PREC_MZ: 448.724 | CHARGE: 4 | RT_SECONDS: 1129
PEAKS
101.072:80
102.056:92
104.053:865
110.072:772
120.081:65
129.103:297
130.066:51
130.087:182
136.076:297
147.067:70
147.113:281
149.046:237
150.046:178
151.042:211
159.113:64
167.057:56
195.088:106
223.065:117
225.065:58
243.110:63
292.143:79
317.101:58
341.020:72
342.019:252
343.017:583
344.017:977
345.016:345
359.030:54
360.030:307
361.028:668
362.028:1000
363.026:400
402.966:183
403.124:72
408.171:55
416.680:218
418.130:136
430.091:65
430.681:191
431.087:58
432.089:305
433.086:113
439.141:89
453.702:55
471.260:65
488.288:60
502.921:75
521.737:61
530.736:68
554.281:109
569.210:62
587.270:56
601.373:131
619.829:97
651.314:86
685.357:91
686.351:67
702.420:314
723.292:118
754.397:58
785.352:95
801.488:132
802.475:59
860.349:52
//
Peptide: MPGHMGNEHVTIQNVK
Probability: 0.99
Mods: none; Theoretical neutral mass: 1790.8556 Da; Share of listed intensity explained: 30%; Bond coverage: 9 of 15; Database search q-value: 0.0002; Protein: Large ribosomal subunit protein uL3m (MRPL9, P31334)
Fragment matches: 101.07 (Imm-Q), 102.06 (Imm-E), 104.05 (Imm-M), 110.07 (Imm-H), 129.10 (y_1-H2O), 130.09 (y_1-NH3), 147.11 (y_1), 292.14 (internal PGH), 471.26 (y_4-NH3), 488.29 (y_4), 502.92 (y_13^3+), 554.28 (y_15^3+), 601.37 (y_5), 619.83 (y_11^2+), 685.36 (y_12^2+), 702.42 (y_6), 801.49 (y_7)

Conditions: Material from Saccharomyces cerevisiae was analysed. The sample: material: mitochondria; genotype: wild type; method: Orbitrap Exploris 480, DDA positive mode. Cleaved with trypsin. The fragmentation method was HCD.